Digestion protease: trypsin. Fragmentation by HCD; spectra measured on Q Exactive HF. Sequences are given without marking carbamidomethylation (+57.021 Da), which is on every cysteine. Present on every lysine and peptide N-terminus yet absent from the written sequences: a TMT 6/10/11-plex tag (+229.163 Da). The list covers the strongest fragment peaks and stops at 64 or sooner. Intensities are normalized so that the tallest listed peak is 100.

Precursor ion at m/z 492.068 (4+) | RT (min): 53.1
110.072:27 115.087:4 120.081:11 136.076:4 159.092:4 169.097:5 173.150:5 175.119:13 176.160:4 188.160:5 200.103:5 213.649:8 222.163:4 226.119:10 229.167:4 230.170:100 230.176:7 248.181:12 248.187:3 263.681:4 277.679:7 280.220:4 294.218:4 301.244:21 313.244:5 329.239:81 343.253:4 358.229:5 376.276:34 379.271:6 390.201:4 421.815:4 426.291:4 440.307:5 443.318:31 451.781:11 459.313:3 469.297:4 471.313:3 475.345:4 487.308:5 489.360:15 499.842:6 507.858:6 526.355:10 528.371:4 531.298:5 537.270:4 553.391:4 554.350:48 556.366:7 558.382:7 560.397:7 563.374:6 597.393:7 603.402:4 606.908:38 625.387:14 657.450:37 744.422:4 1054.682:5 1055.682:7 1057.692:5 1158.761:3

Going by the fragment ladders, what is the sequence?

With m/z 492.068 and charge 4+, the precursor has a neutral mass of 1964.243 Da.

y series from the C-terminal end, starting value H2O + H+ (19.018):
y1 376.276: +357.258 = K(+229.16)
y2 489.360: +113.084 = L/I
y3 560.397: +71.037 = A
y4 657.450: +97.053 = P
From the last y ion to the intact peptide (MH+): 1307.80 = a stretch of undetermined residues

The b ions, taken from the N-terminus, build up from a proton (1.007):
b1 329.239: +328.232 = V with the terminal +229.16
b2 426.291: +97.052 = P
b3 554.350: +128.059 = Q
b4 625.387: +71.037 = A

Between the cleavages of b 625.387 and y 657.450, by the precursor mass: 683.42 = a stretch of undetermined residues

These singly charged ions give only part of the sequence: VPQA[gap 683.42]PALK. Read L as L or I.

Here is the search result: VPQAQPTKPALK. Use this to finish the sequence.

683.42: QPTK[+229.1629], 683.417 by calculation
Whole peptide: calculated 1964.239 Da, measured 1964.243.

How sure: 99%
Interpreted peaks: 169.097 [int PA], 200.103 [int QA], 226.119 [int PQ], 230.170 [whole tag], 301.244 [a1], 329.239 [b1], 376.276 [y1], 426.291 [b2], 459.313 [int TK], 489.360 [y2], 507.858 [y5(2+)], 526.355 [a3], 554.350 [b3], 556.366 [int PTK], 558.382 [y6(2+)], 560.397 [y3], 597.393 [a4], 606.908 [y7(2+)], 625.387 [b4], 657.450 [y4]